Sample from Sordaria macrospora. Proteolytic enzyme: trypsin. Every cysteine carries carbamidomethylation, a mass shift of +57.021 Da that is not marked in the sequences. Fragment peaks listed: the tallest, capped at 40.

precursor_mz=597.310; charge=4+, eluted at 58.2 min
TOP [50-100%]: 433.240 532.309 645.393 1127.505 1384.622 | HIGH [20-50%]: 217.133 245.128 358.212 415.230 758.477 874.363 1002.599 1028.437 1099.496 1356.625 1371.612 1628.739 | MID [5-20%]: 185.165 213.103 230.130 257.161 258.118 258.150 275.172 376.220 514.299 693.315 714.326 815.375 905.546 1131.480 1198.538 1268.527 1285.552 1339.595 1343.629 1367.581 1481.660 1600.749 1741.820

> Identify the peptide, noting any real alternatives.
WAPEVNHHCPGVPFLIVGTQK
Assignment confidence: 99%

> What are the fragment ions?
int. PF-CO: 217.13
a(2): 230.13
int. PF: 245.13
y(2)-H2O: 257.16
y(2): 275.17
y(3)-H2O: 358.21
y(3): 376.22
y(4)-H2O: 415.23
y(4): 433.24
y(5)-H2O: 514.30
y(5): 532.31
y(6): 645.39
y(7): 758.48
y(8): 905.55
y(9): 1002.60
b(9): 1131.48
b(11)-NH3: 1268.53
b(11): 1285.55
a(12): 1356.63
b(12): 1384.62
a(14): 1600.75
b(14): 1628.74
b(15): 1741.82

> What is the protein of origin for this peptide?
Cell division control protein 42 homolog (SMACR_02216, A0A8S8ZPY8), residues 99 to 119.

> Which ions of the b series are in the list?
b9, b11, b12, b14 and b15.